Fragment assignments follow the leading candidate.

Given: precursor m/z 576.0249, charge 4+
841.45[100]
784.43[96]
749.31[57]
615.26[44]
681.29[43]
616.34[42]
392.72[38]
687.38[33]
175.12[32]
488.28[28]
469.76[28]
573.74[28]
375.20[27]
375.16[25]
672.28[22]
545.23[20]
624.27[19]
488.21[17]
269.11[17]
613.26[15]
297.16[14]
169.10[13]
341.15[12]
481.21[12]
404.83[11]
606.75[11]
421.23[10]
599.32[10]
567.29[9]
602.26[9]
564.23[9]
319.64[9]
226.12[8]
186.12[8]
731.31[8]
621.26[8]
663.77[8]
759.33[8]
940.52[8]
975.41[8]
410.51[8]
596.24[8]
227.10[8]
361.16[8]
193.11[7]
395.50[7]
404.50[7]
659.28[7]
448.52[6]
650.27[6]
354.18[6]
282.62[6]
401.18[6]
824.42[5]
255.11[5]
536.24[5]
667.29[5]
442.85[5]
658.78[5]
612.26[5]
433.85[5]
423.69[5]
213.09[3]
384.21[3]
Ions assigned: {"y(8)": 841.45, "y(7)": 784.43, "b(7)": 749.31, "b(12)-H2O 2+": 615.26, "b(13) 2+": 681.29, "y(5)": 616.34, "y(7) 2+": 392.72, "y(6)": 687.38, "y(1)": 175.12, "y(4)": 488.28, "b(11) 2+": 573.74, "y(3)": 375.20, "b(7) 2+": 375.16, "b(13)-H2O 2+": 672.28, "b(10) 2+": 545.23, "b(12) 2+": 624.27, "b(9) 2+": 488.21, "b(2)": 269.11, "internal PENGTN": 613.26, "internal PAQ": 297.16, "internal PA": 169.10, "internal PEN": 341.15, "y(8) 2+": 421.23, "b(5)": 564.23, "internal QP": 226.12, "b(7)-H2O": 731.31, "b(6)": 621.26, "b(15) 2+": 759.33, "y(9)": 940.52, "b(9)": 975.41, "internal PE": 227.10, "internal GPAQ": 354.18, "b(5) 2+": 282.62, "y(8)-NH3": 824.42, "b(8) 2+": 423.69, "y(7)-NH3 2+": 384.21}
ID: HMTGHGQPENGTNVGPAQIAER [99%]
Calculated mass: 2300.0716 Da; Source protein: beta-glucosidase (CCNA_03149, A0A0H3CBJ4); Location: 264-285; Species: Caulobacter vibrioides

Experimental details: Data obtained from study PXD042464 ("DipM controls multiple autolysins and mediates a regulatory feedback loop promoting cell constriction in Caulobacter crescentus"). This one is from Caulobacter vibrioides. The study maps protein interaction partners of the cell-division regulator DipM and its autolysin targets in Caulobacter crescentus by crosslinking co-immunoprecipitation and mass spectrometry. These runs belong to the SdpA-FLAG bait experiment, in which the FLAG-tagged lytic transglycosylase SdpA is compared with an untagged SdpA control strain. Conditions of this sample: strain: NA1000 derivative; material: cells; extract: anti-FLAG co-immunoprecipitation after formaldehyde crosslinking. Proteolytic enzyme: trypsin. Instrument: Q Exactive Plus, HCD.